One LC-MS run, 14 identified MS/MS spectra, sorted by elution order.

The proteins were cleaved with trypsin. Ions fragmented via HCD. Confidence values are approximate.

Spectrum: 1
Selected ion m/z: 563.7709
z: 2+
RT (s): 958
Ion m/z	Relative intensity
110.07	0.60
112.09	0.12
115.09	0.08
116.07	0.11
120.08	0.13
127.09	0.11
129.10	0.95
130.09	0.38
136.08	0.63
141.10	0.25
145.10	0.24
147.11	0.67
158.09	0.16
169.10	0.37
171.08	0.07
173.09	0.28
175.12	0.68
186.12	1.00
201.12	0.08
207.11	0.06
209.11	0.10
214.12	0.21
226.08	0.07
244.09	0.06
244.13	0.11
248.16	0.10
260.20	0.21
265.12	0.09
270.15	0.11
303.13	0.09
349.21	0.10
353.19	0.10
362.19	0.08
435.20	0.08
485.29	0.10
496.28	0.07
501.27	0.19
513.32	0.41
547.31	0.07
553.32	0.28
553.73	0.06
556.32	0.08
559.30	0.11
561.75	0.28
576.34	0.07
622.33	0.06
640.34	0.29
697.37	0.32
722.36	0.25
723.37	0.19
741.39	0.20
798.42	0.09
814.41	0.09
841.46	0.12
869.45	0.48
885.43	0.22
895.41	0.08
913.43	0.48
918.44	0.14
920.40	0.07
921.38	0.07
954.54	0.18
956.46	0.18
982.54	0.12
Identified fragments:
ion	m/z
imm F	120.08
y1-H2O	129.10
y1-NH3	130.09
y1	147.11
a2	186.12
b2	214.12
internal-VGS	244.13
y2	248.16
y3	349.21
y4	496.28
y6	640.34
y9-H2O	895.41
y9	913.43
Candidate: NVGSEGSFTTK
Match probability: 99%
Alternative assignments: none
PTMs: none
Formula: C47H75N13O19
Bonds covered: 6 of 10

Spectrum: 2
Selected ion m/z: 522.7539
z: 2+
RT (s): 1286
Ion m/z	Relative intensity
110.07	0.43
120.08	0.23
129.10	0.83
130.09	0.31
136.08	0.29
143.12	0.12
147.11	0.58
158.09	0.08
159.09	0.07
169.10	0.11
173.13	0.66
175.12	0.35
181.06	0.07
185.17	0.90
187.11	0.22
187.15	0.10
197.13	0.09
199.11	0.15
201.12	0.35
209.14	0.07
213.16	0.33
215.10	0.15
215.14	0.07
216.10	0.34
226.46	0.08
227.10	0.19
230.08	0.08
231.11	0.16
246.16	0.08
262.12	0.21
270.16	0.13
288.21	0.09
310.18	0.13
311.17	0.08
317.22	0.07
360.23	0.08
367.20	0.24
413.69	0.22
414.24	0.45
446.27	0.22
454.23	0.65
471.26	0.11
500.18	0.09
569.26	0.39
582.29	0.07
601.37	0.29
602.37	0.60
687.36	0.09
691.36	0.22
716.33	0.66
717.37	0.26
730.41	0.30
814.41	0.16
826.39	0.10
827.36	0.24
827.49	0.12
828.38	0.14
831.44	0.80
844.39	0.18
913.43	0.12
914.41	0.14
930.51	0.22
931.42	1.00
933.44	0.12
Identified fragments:
ion	m/z
imm F	120.08
y1-H2O	129.10
y1-NH3	130.09
imm Y	136.08
y1	147.11
a2	173.13
b2	201.12
y2	310.18
b3-H2O	311.17
y3	367.20
y7-H2O²⁺	413.69
y4	454.23
y5	569.26
y6	716.33
y7-NH3	827.36
y7	844.39
y8	931.42
Candidate: ISQFDSGYK
Match probability: 99%
Alternative assignments: none
PTMs: none
Formula: C47H69N11O16
Bonds covered: 8 of 8

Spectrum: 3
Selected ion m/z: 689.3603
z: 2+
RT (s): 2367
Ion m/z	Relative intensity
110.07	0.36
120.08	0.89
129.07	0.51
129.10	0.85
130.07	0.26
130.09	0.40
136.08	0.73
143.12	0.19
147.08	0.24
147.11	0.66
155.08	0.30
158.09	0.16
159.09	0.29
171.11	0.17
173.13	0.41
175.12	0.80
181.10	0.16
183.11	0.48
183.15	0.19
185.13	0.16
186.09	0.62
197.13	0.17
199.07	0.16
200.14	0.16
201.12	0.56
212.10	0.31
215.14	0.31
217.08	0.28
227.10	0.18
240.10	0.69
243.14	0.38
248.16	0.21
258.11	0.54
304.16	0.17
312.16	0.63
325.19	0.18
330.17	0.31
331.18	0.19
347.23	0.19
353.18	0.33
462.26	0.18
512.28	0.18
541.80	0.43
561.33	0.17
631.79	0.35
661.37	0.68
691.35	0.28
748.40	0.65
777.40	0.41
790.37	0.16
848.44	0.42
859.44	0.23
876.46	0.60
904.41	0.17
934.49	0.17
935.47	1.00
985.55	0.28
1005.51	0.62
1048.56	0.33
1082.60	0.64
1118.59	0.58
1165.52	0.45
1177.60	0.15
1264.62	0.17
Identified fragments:
ion	m/z
y1-H2O	129.10
y1-NH3	130.09
y1	147.11
a2	173.13
b2-H2O	183.11
b2	201.12
b3-H2O	312.16
b3	330.17
y3	347.23
y4	462.26
b5-H2O	512.28
y7	777.40
y8	848.44
y9	935.47
y10	1048.56
y11	1177.60
y12	1264.62
Candidate: LSELSASEVDSLK
Match probability: 99%
Alternative assignments: none
PTMs: none
Formula: C58H100N14O24
Bonds covered: 9 of 12

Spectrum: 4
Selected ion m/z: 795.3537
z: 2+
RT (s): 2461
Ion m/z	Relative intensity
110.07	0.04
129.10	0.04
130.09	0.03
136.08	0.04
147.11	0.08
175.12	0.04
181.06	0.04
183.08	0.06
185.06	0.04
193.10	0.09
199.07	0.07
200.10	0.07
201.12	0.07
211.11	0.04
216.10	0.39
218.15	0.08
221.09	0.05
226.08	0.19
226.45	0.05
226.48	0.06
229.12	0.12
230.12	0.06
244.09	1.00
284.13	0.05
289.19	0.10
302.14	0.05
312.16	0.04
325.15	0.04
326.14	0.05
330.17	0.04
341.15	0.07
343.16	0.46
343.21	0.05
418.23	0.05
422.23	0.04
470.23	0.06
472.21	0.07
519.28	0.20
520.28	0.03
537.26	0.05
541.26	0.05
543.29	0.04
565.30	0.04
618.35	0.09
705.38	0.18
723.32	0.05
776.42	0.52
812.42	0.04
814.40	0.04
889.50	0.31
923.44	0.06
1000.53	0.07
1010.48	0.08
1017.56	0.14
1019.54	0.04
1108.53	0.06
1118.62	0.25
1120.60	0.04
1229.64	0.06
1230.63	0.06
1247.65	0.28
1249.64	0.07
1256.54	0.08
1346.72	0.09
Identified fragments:
ion	m/z
y1-H2O	129.10
y1-NH3	130.09
imm Y	136.08
y1	147.11
a2	193.10
b2	221.09
y4	422.23
y5	537.26
y7	723.32
y9	923.44
y12	1256.54
Candidate: GYIDMSTVDADTSSK
Match probability: 90%
Alternative assignments: none
PTMs: none
Formula: C65H104N16O28S
Bonds covered: 7 of 14
Apparently also in the isolation window: NEVETQIASVTEAAK [z=2] - y2 218.15, b2 244.09, y3 289.19, b3 343.16, y4 418.23, y5 519.28, y7 705.38, y8 776.42, b7 814.40, y9 889.50, y10 1017.56, y11 1118.62, y12 1247.65, y13 1346.72

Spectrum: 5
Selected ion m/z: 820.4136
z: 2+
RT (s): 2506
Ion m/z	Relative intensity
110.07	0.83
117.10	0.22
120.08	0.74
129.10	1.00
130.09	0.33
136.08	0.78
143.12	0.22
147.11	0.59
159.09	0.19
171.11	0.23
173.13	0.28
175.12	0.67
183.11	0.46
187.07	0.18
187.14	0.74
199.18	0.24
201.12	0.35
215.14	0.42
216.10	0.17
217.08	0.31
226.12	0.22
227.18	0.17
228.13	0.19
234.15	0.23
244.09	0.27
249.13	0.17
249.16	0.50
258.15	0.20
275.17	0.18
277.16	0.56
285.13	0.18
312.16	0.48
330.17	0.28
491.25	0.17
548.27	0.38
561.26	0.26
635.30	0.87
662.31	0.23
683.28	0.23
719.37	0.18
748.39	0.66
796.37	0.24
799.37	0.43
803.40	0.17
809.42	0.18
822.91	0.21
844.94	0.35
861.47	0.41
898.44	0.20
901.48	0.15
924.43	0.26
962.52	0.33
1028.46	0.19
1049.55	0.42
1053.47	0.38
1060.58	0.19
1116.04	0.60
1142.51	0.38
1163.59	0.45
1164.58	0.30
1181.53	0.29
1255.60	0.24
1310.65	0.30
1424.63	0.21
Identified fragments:
ion	m/z
imm F	120.08
y1-H2O	129.10
y1-NH3	130.09
y1	147.11
a2	173.13
b2-H2O	183.11
b2	201.12
y2-NH3	258.15
y2	275.17
b3-H2O	312.16
b3	330.17
y4	491.25
y5	548.27
y6	635.30
y7	748.39
y8	861.47
y9	962.52
y10	1049.55
y11	1163.59
y12	1310.65
Candidate: ISEFNSTLLSGSEQK
Match probability: 99%
Alternative assignments: none
PTMs: none
Formula: C70H114N18O27
Bonds covered: 12 of 14

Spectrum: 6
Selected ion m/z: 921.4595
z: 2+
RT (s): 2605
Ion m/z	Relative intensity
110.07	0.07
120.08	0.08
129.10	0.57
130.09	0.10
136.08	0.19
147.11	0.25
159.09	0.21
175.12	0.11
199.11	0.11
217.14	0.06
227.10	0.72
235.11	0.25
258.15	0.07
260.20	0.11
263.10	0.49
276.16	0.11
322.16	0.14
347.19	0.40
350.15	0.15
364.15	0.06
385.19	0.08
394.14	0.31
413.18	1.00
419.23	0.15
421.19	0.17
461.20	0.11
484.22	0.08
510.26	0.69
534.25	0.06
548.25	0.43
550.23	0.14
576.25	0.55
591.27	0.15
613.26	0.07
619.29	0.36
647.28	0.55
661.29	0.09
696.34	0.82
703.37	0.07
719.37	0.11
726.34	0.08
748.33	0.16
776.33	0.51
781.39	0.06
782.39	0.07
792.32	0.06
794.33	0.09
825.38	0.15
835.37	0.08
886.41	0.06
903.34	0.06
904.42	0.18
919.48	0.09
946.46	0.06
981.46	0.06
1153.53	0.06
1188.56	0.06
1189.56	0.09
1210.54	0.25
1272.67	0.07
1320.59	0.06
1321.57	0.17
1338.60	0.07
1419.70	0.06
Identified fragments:
ion	m/z
imm F	120.08
y1-H2O	129.10
y1-NH3	130.09
imm Y	136.08
y1	147.11
y2	260.20
y6	703.37
Candidate: KYMFENNLVNEAELK
Match probability: 90%
Alternative assignments: none
PTMs: none
Formula: C82H128N20O26S
Bonds covered: 3 of 14

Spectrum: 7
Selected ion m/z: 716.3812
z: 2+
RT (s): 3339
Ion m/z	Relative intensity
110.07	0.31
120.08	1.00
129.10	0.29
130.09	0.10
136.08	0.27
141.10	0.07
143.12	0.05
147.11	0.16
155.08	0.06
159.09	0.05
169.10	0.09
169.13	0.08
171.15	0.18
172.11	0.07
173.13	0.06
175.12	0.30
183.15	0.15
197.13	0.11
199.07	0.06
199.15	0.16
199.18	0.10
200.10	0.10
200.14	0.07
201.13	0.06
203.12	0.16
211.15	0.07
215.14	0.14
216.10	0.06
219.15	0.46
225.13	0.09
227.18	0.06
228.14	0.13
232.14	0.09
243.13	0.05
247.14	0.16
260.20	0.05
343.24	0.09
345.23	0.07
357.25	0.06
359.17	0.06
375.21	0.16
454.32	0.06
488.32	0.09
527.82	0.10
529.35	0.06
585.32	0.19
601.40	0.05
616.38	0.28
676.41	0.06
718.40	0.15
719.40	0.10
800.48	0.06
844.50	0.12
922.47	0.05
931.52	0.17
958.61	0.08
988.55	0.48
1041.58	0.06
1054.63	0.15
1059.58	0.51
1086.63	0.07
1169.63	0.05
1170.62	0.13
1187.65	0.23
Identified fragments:
ion	m/z
y1-H2O	129.10
y1-NH3	130.09
imm Y	136.08
y1	147.11
a2	203.12
y3	343.24
y6	676.41
y10	1086.63
Candidate: MVDPALEGLYPVK
Match probability: 90%
Alternative assignments: none
PTMs: none
Formula: C66H106N14O19S
Bonds covered: 4 of 12

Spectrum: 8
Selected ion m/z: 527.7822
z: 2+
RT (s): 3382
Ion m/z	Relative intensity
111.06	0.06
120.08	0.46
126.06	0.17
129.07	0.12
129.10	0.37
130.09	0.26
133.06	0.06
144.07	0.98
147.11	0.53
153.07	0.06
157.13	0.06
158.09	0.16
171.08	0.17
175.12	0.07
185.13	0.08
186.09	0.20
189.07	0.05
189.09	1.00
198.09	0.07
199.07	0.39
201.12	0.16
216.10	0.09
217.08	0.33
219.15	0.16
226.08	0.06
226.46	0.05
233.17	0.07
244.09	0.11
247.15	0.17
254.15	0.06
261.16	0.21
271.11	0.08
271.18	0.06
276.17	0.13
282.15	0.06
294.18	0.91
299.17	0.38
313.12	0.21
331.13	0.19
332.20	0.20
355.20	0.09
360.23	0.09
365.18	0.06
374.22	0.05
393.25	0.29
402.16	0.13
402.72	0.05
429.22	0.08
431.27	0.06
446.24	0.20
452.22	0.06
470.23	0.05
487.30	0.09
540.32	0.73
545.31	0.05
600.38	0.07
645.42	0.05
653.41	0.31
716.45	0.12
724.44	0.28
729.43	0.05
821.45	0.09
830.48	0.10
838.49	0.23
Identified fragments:
ion	m/z
imm F	120.08
y1-H2O	129.10
y1-NH3	130.09
y1	147.11
internal-AI-CO	157.13
internal-NA-CO	158.09
internal-AI	185.13
internal-NA	186.09
a2	189.09
internal-TN-H2O	198.09
b2-H2O	199.07
internal-TN	216.10
b2	217.08
internal-FV-CO	219.15
internal-IF-CO	233.17
internal-FV	247.15
internal-IF	261.16
y2-H2O	276.17
y2	294.18
internal-NAI	299.17
b3-H2O	313.12
b3	331.13
internal-AIF	332.20
internal-IFV	360.23
y3	393.25
b4	402.16
internal-AIFV	431.27
internal-NAIF	446.24
y4	540.32
y5	653.41
y6	724.44
y7-NH3	821.45
y7	838.49
Candidate: DTNAIFVFK
Match probability: 99%
Alternative assignments: none
PTMs: none
Formula: C50H75N11O14
Bonds covered: 7 of 8

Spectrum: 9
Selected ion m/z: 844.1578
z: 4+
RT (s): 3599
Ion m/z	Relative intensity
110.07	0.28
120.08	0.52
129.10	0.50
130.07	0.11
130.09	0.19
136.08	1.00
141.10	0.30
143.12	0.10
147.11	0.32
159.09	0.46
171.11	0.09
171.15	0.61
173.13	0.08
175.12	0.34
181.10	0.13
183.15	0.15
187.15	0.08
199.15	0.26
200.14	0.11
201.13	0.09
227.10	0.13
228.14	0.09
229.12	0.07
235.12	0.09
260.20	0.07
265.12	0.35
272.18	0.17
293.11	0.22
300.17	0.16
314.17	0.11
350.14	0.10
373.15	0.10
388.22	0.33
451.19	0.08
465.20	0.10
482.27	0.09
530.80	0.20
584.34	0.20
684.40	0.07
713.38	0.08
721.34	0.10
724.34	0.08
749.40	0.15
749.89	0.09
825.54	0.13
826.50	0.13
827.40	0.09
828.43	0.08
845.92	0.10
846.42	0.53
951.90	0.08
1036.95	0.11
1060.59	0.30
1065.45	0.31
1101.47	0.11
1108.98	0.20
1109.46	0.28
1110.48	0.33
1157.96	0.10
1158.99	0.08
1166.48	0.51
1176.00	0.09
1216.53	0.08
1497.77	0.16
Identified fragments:
ion	m/z
imm H	110.07
y1-H2O	129.10
y1-NH3	130.09
imm Y	136.08
y1	147.11
imm W	159.09
a2	265.12
b2	293.11
b3	350.14
internal-GEW	373.15
y4	388.22
y9²⁺	482.27
y10²⁺	530.80
y6	584.34
y7	713.38
y10	1060.59
Candidate: YEGEWLQNNMEGHGVVEVEIPHIEPVPGSK
Match probability: 90%
Alternative assignments: none
PTMs: none
Formula: C150H225N39O48S
Bonds covered: 8 of 29

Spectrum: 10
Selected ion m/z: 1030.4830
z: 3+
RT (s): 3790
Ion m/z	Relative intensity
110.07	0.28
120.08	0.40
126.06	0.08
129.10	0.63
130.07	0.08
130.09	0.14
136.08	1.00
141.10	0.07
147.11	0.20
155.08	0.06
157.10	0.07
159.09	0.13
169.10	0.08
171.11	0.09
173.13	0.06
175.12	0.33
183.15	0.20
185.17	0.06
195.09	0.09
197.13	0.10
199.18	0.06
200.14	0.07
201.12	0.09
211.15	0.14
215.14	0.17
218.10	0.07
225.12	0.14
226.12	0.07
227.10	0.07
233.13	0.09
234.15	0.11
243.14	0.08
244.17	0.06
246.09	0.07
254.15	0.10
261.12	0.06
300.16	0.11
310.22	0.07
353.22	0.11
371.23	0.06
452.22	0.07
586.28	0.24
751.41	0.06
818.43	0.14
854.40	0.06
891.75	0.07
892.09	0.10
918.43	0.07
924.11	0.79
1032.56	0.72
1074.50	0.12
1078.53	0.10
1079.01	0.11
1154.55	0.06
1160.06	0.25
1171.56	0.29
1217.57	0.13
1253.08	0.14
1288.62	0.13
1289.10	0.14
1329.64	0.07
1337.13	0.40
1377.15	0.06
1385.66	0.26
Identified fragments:
ion	m/z
imm F	120.08
a2	129.10
imm Y	136.08
b2	157.10
y1	175.12
internal-PTT	300.16
internal-PPAAD	452.22
y14²⁺	818.43
y7	854.40
y25³⁺	924.11
y19²⁺	1078.53
y20²⁺	1160.06
y21²⁺	1217.57
y22²⁺	1253.08
y23²⁺	1288.62
y24²⁺	1337.13
y25-NH3²⁺	1377.15
y25²⁺	1385.66
Candidate: GVYPPAADYGNYADRPTTNLVEAFSNMR
Match probability: 90%
Alternative assignments: none
PTMs: none
Formula: C136H201N37O44S
Bonds covered: 11 of 27

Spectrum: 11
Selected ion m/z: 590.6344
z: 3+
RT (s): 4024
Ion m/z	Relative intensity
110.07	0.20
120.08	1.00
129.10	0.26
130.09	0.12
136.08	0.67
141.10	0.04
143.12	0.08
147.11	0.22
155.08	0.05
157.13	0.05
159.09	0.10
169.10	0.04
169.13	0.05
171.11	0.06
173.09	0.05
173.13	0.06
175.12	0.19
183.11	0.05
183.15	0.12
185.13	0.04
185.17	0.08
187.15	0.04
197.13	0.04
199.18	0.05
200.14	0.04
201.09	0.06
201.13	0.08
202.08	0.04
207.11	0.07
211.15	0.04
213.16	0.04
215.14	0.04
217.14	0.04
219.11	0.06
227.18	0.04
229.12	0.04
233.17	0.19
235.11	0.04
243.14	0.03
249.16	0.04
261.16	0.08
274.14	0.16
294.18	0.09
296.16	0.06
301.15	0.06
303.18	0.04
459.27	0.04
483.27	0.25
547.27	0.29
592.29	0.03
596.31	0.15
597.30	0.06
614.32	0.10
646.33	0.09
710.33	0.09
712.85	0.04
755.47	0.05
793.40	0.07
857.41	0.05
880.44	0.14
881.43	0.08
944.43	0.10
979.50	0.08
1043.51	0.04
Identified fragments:
ion	m/z
imm F	120.08
imm Y	136.08
internal-AL-CO	157.13
a2	173.09
internal-LS-CO	173.13
y1	175.12
internal-LS-H2O	183.11
internal-AL	185.13
internal-VL-CO	185.17
b2	201.09
internal-LS	201.13
internal-SN	202.08
internal-SF-CO	207.11
internal-VL	213.16
internal-SF	235.11
y5²⁺	274.14
b3-H2O	296.16
internal-SNV	301.15
y3	303.18
y5-CH4SO	483.27
y5	547.27
b6-H2O	596.31
b6	614.32
y6-CH4SO	646.33
y6	710.33
y7-CH4SO	793.40
y7	857.41
y8-CH4SO	880.44
y8	944.43
y9-CH4SO	979.50
y9	1043.51
Candidate: EALSNVLVSFYPM[+15.9949]AGR
Match probability: 99%
Alternative assignments: none
PTMs: oxidation on M13
Formula: C79H124N20O24S
Bonds covered: 9 of 15

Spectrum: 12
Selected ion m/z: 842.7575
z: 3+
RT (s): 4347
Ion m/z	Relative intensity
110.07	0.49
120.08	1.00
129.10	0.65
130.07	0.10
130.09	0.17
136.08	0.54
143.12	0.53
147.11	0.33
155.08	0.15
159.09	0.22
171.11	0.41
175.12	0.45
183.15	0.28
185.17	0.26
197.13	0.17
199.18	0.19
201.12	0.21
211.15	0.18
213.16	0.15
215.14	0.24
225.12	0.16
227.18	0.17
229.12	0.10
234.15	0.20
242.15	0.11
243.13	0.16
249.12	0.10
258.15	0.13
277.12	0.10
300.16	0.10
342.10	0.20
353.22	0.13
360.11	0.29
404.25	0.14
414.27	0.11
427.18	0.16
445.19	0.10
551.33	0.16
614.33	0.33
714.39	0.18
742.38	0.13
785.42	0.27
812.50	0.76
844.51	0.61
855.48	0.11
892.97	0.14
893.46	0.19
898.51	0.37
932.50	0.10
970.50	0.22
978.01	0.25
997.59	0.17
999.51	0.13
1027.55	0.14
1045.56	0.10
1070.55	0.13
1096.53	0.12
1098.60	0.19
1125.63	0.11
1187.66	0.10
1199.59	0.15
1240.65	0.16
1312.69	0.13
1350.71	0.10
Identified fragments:
ion	m/z
y1	175.12
b3-H2O	342.10
b3	360.11
y5	614.33
y6	742.38
y7	855.48
y15²⁺	892.97
y8	970.50
y17²⁺	978.01
y18²⁺	1027.55
y9	1098.60
Candidate: EDDIVGILETDDIKDLQPLNDR
Match probability: 90%
Alternative assignments: none
PTMs: none
Formula: C107H176N28O42
Bonds covered: 10 of 21

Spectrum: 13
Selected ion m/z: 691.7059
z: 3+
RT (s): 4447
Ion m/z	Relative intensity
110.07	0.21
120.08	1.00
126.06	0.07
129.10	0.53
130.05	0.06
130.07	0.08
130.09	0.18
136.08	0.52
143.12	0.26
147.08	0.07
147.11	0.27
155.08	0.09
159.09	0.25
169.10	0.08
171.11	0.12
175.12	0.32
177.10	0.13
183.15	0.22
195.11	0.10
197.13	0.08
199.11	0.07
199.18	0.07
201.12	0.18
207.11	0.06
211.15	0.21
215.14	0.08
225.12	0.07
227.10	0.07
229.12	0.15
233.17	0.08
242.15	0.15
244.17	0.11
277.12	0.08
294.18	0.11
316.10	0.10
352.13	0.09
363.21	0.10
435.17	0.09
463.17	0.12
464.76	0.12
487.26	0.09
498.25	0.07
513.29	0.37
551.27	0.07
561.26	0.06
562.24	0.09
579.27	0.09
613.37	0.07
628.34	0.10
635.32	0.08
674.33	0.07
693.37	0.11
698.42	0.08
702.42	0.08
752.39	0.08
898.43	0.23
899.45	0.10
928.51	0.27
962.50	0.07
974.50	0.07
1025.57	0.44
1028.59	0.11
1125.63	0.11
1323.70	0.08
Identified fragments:
ion	m/z
imm F	120.08
y1	175.12
b2-NH3	225.12
b2	242.15
y8²⁺	464.76
y9²⁺	513.29
y5-H2O	613.37
y6	702.42
y8	928.51
y9	1025.57
Candidate: IQVGIFSATMPPEALEITR
Match probability: 90%
Alternative assignments: none
PTMs: none
Formula: C93H153N23O28S
Bonds covered: 5 of 18

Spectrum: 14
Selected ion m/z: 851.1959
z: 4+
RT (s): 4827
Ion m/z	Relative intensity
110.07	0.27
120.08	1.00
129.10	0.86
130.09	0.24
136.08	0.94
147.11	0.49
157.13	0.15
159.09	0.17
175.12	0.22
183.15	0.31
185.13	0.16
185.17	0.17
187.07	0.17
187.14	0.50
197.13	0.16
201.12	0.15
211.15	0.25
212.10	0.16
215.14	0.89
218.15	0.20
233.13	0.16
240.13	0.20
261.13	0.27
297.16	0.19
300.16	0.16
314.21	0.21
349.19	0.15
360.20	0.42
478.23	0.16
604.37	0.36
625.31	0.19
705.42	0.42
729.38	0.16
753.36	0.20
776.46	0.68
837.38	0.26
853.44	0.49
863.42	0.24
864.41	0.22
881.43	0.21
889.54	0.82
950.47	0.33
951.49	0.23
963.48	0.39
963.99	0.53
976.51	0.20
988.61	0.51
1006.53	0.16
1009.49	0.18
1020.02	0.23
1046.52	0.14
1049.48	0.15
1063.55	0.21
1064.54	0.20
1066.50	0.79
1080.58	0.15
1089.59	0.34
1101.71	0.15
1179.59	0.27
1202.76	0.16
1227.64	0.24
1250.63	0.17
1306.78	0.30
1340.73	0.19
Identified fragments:
ion	m/z
imm F	120.08
y1-H2O	129.10
y1-NH3	130.09
imm Y	136.08
y1	147.11
y2-NH3	201.12
y2	218.15
b2-H2O	240.13
internal-EGL	300.16
y3	349.19
y4	478.23
y5	625.31
y6	753.36
b7	863.42
y7-NH3	864.41
y7	881.43
y25³⁺	951.49
b16²⁺	963.48
b16²⁺ 13C	963.99
b8	976.51
y8	1009.49
b17²⁺	1020.02
y9-NH3	1049.48
y9	1066.50
b9	1089.59
y10	1179.59
y11	1250.63
Candidate: EKYEEALLIKPDFYEGLLALGQQQFEMAK
Match probability: 90%
Alternative assignments: none
PTMs: none
Formula: C157H241N35O47S
Bonds covered: 17 of 28